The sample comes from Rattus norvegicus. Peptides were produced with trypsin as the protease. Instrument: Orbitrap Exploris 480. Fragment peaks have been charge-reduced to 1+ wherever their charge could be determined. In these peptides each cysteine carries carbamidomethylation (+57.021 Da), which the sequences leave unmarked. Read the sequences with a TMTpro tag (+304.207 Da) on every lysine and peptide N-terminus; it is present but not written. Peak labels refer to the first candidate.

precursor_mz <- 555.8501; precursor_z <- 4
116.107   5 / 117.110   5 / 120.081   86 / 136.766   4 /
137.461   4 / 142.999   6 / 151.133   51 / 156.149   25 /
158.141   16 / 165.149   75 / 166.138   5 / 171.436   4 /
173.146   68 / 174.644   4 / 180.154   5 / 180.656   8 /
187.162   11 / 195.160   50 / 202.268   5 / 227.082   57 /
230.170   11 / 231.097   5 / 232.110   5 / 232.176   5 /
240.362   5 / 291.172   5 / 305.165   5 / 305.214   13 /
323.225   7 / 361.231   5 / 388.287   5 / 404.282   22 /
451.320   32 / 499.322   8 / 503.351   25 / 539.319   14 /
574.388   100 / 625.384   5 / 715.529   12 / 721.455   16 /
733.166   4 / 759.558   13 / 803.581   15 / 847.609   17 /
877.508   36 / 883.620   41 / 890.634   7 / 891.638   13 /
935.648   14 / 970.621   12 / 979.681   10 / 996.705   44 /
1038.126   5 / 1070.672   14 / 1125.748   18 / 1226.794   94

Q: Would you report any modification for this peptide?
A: No modifications to list.

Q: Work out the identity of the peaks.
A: y1 +K (451.320); y2 +K (883.620); y3 +L (996.705); y4 +E (1125.748); y5 +T (1226.794); b1 +V (404.282); b2 +V (503.351); b3 +A (574.388); b4 +F (721.455); y3-NH3 (979.681); b6-H2O (877.508); int TE (231.097); imm F (120.081); cleaved tag (305.214)

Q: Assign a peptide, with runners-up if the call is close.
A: VVAFSSVTELKK
Posterior probability: 99%